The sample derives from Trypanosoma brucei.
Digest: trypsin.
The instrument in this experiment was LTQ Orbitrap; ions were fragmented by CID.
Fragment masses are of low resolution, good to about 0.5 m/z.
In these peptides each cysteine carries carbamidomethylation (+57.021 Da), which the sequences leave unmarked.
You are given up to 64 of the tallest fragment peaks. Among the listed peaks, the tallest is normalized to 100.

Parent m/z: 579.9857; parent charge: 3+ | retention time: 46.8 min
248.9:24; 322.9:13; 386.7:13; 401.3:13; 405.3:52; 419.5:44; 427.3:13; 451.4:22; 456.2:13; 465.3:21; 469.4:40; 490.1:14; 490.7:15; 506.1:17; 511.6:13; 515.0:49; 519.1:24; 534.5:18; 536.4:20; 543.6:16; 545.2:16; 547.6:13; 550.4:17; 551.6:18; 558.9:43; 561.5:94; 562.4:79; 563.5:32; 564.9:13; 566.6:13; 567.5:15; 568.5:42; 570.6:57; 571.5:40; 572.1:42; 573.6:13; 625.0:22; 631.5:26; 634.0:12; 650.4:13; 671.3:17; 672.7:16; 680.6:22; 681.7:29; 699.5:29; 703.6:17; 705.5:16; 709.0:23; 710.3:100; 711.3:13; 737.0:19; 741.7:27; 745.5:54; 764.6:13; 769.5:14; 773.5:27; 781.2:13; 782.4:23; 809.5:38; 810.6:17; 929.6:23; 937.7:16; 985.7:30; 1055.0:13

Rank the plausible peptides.
TFKLPTLQVM[Oxidation]QLM[Oxidation]R
How sure: confident

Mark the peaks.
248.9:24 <unknown>; 322.9:13 <unknown>; 386.7:13 <unknown>; 401.3:13 <b7²⁺>; 405.3:52 <y6²⁺>; 419.5:44 <unknown>; 427.3:13 <unknown>; 451.4:22 <unknown>; 456.2:13 <unknown>; 465.3:21 <b8²⁺>; 469.4:40 <y7²⁺>; 490.1:14 <unknown>; 490.7:15 <unknown>; 506.1:17 <b9-H2O²⁺>; 511.6:13 <unknown>; 515.0:49 <b9²⁺>; 519.1:24 <unknown>; 534.5:18 <unknown>; 536.4:20 <unknown>; 543.6:16 <unknown>; 545.2:16 <unknown>; 547.6:13 <unknown>; 550.4:17 <unknown>; 551.6:18 <unknown>; 558.9:43 <unknown>; 561.5:94 <unknown>; 562.4:79 <unknown>; 563.5:32 <unknown>; 564.9:13 <unknown>; 566.6:13 <unknown>; 567.5:15 <unknown>; 568.5:42 <unknown>; 570.6:57 <unknown>; 571.5:40 <unknown>; 572.1:42 <unknown>; 573.6:13 <unknown>; 625.0:22 <y10²⁺>; 631.5:26 <unknown>; 634.0:12 <unknown>; 650.4:13 <unknown>; 671.3:17 <unknown>; 672.7:16 <unknown>; 680.6:22 <unknown>; 681.7:29 <y11²⁺>; 699.5:29 <unknown>; 703.6:17 <unknown>; 705.5:16 <unknown>; 709.0:23 <b12²⁺>; 710.3:100 <y5>; 711.3:13 <y5 isotope>; 737.0:19 <unknown>; 741.7:27 <unknown>; 745.5:54 <y12²⁺>; 764.6:13 <unknown>; 769.5:14 <unknown>; 773.5:27 <unknown>; 781.2:13 <unknown>; 782.4:23 <b13²⁺>; 809.5:38 <y6>; 810.6:17 <y6 isotope>; 929.6:23 <b8>; 937.7:16 <y7>; 985.7:30 <unknown>; 1055.0:13 <unknown>

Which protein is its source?
40S ribosomal protein S10, putative (Tb10.70.1690, Q38B67), residues 88 to 101 (not unique: other genes encoding it, 1).